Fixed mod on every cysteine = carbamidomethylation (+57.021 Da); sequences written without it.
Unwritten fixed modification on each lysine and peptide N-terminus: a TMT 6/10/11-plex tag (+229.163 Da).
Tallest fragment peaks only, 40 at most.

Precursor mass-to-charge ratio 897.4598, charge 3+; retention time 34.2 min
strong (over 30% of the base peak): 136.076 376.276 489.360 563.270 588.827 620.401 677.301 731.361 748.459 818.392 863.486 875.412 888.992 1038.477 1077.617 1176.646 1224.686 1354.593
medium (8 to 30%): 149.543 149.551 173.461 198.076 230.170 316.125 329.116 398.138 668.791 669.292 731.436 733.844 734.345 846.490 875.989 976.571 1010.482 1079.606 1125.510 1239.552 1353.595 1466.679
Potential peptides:
1. SMDPASGYSNNIFTIDQMLK	confident, 99%
Modifications: only the fixed ones; Formula: C112[13C]8H190N26[15N]2O37S2; Bond coverage: 16 of 19; Protein: EF-hand calcium-binding domain-containing protein 3 (EFCAB3, Q8N7B9); Neutral mass: 2689.358 Da; Residues whose order the peaks leave open: S1-D3, P4-A5
Interpreted peaks: 376.276 = y1, 489.360 = y2, 620.401 = y3, 748.459 = y4, 863.486 = y5, 976.571 = y6, 1077.617 = y7, 1224.686 = y8, 563.270 = b3, 731.361 = b5, 818.392 = b6, 875.412 = b7, 1038.477 = b8, 1125.510 = b9, 1239.552 = b10, 1353.595 = b11, 1466.679 = b12, 731.436 = y4-NH3, 1010.482 = a8, 316.125 = internal SNN, 136.076 = immonium Y, 230.170 = tag ion, 1354.593 = b11 13C

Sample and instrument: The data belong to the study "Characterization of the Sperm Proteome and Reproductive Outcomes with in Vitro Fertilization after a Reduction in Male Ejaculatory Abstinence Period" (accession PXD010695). The sample was taken from Homo sapiens. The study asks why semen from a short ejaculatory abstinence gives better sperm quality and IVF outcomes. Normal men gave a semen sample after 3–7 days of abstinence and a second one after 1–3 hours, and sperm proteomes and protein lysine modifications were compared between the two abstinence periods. Sample details: material: sperm from semen; clinical group: normal. Protease used: trypsin. Setup: Orbitrap Fusion, HCD.